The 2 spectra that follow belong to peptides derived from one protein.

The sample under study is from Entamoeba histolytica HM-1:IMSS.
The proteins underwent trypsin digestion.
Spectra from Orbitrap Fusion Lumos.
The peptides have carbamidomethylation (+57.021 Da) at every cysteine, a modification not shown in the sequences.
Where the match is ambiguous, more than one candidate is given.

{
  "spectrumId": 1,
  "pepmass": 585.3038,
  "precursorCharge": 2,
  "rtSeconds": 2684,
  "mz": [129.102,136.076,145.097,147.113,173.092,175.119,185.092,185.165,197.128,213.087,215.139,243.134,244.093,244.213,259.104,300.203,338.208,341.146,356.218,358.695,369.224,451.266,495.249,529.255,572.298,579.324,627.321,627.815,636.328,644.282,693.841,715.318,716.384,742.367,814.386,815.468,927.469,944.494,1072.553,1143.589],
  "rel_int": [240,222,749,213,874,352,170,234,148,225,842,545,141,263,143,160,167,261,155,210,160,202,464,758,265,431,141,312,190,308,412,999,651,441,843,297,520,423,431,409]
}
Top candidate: EIIVADCPPR
Confidence: confident
Peak labels: 715.318 y6+; 814.386 y7+; 215.139 a2+; 529.255 y4+; 243.134 b2+; 927.469 y8+; 175.119 y1+; 644.282 y5+; 338.208 b3-H2O+; 369.224 y3+; 356.218 b3+
Another precursor seems to contribute: TATPDQAQEVHQYIR (3+), giving 173.092 b2+; 451.266 y3+; 579.324 y4+; 716.384 y5+; 944.494 y7+; 1072.553 y8+; 1143.589 y9+

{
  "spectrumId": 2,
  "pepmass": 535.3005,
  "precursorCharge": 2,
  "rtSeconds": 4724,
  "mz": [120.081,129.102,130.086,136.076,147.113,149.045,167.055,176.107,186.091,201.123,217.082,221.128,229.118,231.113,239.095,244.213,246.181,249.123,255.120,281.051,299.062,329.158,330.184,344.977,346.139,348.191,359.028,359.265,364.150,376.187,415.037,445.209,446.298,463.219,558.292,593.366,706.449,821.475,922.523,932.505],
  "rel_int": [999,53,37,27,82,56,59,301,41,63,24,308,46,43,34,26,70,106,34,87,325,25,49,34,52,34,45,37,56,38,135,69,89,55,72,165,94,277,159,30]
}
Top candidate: FTDIFSLVK
Confidence: confident
Peak labels: 120.081 F immonium; 221.128 a2+; 821.475 y7+; 593.366 y5+; 922.523 y8+; 249.123 b2+; 706.449 y6+; 446.298 y4+; 147.113 y1+; 246.181 y2+; 201.123 int. SL; 364.150 b3+; 463.219 int. DIFS; 129.102 y1-H2O+; 346.139 b3-H2O+; 229.118 int. DI; 231.113 b2-H2O+; 376.187 int. DIF; 130.086 y1-NH3+; 359.265 y3+; 348.191 int. IFS; 217.082 int. TD

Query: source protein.
Leucine-rich repeat containing protein (EHI_073580, C4LXL8).

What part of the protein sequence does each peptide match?
FTDIFSLVK (139-147), EIIVADCPPR (312-321).

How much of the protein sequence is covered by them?
They account for 19 of the protein's 504 residues (4%).